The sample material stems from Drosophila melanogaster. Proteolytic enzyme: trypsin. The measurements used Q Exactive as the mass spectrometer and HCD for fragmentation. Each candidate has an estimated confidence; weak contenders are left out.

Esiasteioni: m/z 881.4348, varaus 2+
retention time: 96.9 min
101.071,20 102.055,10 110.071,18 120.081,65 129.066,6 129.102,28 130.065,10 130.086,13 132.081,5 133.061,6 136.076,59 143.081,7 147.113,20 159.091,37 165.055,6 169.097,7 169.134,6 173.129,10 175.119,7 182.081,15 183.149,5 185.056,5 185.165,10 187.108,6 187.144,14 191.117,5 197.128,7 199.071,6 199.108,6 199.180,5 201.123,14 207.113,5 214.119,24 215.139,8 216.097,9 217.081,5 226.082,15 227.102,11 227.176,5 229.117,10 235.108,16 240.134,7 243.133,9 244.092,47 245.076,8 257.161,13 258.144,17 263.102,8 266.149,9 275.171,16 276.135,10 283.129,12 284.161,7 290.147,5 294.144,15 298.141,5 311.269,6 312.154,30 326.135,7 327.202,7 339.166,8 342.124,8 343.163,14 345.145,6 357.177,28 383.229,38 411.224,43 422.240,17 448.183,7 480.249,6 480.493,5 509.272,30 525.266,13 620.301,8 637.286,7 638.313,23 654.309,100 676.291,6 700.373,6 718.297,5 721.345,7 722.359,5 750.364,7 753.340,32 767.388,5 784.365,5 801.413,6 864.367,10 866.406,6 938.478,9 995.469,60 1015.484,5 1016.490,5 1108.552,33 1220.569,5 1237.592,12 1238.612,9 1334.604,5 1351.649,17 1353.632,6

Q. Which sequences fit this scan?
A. [Gln->pyro-Glu]-QSLVNELLEDESFQK
Certainty: 99%

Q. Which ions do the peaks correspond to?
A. 654.31 = b6; 120.08 = imm F; 995.47 = y8; 244.09 = int. NE; 411.22 = b4; 383.23 = a4; 1108.55 = y9; 753.34 = y6; 312.15 = b3; 509.27 = y4; 129.10 = y1-H2O; 357.18 = int. NEL; 214.12 = int. VN; 638.31 = y5; 101.07 = imm Q; 147.11 = y1; 422.24 = y3; 258.14 = y2-NH3; 275.17 = y2; 235.11 = int. SF; 294.14 = b3-H2O; 226.08 = int. NE-H2O; 201.12 = int. SL; 343.16 = int. VNE; 525.27 = b5; 130.09 = y1-NH3; 257.16 = y2-H2O; 1237.59 = y10; 173.13 = int. SL-CO; 276.14 = int. FQ; 864.37 = y7-H2O; 102.06 = imm E; 243.13 = int. EL; 216.10 = int. NE-CO; 215.14 = int. EL-CO; 339.17 = int. NEL-H2O; 245.08 = int. ED; 620.30 = y5-H2O; 637.29 = b6-NH3; 750.36 = b7-NH3; 327.20 = int. LVN; 284.16 = a3; 199.07 = b2; 1334.60 = y11-NH3; 227.18 = int. LL; 199.18 = int. LL-CO; 217.08 = int. ES; 1220.57 = y10-NH3; 207.11 = int. SF-CO; 767.39 = b7

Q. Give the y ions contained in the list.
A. y1, y2, y3, y4, y5, y6, y8, y9 and y10.

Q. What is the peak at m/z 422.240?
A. At m/z 422.240 the ion is y3, which denotes the last 3 residues (FQK), charge 1+.

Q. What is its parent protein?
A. RE53401p (Dmel\CG1142, Q8STI6), residues 235 to 249.